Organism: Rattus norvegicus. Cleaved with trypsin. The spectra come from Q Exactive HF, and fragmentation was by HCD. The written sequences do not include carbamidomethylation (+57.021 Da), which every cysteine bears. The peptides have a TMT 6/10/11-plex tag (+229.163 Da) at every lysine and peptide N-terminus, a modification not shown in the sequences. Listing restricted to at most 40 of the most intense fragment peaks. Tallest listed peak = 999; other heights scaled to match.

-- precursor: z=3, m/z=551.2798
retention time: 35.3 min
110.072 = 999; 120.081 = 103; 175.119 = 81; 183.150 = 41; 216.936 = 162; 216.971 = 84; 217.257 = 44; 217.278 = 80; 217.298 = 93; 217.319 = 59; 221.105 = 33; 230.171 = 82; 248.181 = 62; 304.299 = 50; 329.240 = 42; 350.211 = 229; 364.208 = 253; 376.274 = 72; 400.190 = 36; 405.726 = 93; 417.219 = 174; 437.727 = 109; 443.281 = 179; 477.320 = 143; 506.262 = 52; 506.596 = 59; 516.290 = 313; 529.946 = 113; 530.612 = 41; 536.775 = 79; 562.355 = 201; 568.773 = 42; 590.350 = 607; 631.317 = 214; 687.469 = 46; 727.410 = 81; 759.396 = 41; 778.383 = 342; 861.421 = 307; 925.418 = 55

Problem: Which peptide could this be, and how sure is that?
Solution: VNFHM(+15.99)FDVGGQR [almost certain, 99%]

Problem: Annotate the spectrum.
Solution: 175.119 -> y(1) | 417.219 -> y(4) | 516.290 -> y(5) | 631.317 -> y(6) | 778.383 -> y(7) | 925.418 -> y(8) | 329.240 -> b(1) | 443.281 -> b(2) | 590.350 -> b(3) | 727.410 -> b(4) | 364.208 -> b(4)^2 | 437.727 -> b(5)^2 | 568.773 -> b(7)^2 | 400.190 -> y(4)-NH3 | 861.421 -> y(8)-CH4SO | 562.355 -> a(3) | 529.946 -> precursor-CH4SO^3 | 110.072 -> imm H | 120.081 -> imm F | 230.171 -> intact tag

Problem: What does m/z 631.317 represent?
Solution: The signal at m/z 631.317 is annotated y(6): the last 6 residues (DVGGQR), charge 1+.